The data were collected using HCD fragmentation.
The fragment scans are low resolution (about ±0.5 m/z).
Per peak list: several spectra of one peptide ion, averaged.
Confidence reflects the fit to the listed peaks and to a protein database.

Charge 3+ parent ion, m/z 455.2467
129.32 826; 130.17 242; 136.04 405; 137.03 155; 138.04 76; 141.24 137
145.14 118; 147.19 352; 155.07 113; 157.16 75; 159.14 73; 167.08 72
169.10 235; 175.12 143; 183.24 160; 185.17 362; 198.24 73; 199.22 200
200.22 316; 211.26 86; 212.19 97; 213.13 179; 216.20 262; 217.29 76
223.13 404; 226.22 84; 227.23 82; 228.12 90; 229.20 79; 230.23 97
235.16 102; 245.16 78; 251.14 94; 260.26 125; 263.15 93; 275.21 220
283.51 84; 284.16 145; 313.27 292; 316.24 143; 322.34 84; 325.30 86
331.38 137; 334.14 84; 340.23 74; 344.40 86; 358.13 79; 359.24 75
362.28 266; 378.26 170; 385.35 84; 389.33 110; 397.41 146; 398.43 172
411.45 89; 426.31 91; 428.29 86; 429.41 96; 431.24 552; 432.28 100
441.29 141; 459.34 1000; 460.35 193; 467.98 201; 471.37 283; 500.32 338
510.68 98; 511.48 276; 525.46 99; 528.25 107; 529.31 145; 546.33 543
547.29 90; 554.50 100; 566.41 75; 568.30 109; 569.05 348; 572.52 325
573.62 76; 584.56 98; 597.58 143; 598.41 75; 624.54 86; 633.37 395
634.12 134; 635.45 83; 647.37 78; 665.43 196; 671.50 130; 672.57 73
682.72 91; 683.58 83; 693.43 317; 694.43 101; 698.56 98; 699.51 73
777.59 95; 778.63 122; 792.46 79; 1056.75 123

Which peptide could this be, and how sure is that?
PAFDDFVLPSKK
Certainty: 99%

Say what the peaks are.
{"y1": 147.19, "y2": 275.21, "y3": 362.28, "y4": 459.34, "y4++": 230.23, "y5": 572.52, "y6": 671.50, "y11++": 634.12, "b2": 169.10, "b3": 316.24, "b4": 431.24, "b5": 546.33, "b6": 693.43, "b7": 792.46, "y4-H2O": 441.29, "b5-H2O": 528.25, "b4 isotope": 432.28, "y4 isotope": 460.35, "b5 isotope": 547.29, "y5 isotope": 573.62, "y6 isotope": 672.57, "b6 isotope": 694.43}

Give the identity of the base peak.
The peak at m/z 459.34 is the ion y4, which here means the last 4 residues (PSKK), charge 1+.

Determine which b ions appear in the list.
b2, b3, b4, b5, b6 and b7.

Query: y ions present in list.
y1, y2, y3, y4, y5, y6 and y11.

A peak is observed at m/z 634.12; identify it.
Assignment for m/z 634.12: y11++, i.e. the last 11 residues (AFDDFVLPSKK), charge 2+.